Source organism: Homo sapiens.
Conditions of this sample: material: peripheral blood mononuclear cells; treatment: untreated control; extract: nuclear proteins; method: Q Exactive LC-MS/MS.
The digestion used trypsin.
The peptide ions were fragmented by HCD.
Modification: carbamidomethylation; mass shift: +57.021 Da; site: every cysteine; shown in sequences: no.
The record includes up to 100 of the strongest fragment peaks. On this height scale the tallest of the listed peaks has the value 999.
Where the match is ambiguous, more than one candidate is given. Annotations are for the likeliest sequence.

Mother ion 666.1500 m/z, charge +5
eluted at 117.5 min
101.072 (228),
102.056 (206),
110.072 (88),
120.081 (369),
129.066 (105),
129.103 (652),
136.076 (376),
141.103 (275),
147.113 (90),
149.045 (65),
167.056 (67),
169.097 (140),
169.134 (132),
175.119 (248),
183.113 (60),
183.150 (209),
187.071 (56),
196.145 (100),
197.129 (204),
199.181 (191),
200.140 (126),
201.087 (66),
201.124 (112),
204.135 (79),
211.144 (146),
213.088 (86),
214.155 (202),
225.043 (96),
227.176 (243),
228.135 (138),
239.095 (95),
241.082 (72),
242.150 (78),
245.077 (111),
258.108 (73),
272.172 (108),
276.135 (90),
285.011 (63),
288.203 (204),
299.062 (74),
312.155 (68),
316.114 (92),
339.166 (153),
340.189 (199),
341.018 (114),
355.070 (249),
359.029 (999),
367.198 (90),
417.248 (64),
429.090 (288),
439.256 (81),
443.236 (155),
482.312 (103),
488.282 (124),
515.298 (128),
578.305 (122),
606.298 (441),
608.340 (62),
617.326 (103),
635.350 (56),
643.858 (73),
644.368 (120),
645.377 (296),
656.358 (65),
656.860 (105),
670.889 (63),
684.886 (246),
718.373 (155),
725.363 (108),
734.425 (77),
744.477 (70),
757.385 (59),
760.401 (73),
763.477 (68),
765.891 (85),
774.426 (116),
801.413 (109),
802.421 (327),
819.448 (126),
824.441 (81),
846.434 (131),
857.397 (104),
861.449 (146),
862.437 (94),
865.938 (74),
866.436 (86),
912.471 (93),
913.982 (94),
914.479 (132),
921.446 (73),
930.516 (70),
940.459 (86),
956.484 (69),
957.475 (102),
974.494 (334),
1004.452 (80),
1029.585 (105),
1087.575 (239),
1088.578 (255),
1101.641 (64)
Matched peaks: 101.072 [imm(Q)], 102.056 [imm(E)], 136.076 [imm(Y)], 175.119 [y1], 288.203 [y2], 316.114 [internal-EAD], 340.189 [internal-PLE], 417.248 [y3], 439.256 [internal-VPLE], 443.236 [b5], 488.282 [y4], 515.298 [b10++], 578.305 [a6], 606.298 [b6], 608.340 [y10++], 617.326 [y5], 635.350 [y11-NH3++], 643.858 [y11++], 684.886 [b13++], 718.373 [y6], 734.425 [b14++], 757.385 [y13-NH3++], 765.891 [y13++], 774.426 [a8], 801.413 [y14++], 802.421 [b8], 846.434 [y7], 865.938 [y15++], 866.436 [y15++ isotope], 921.446 [y16-H2O++], 930.516 [b9], 974.494 [y8], 1029.585 [b10], 1087.575 [y9], 1088.578 [y9 isotope]
Candidates: {"RAASGYPVKVPLEVQ[Deamidated]EADEAKLQQTEAELR": 0.75, "RAASGYPVKVPLEVQEADEAKLQQTEAELR as its M+1 isotope": 0.25}
A deamidated peptide is hard to tell from a heavier isotope of the unmodified one.
Source protein: Valine--tRNA ligase (VARS1, P26640); Position in protein: 1222-1251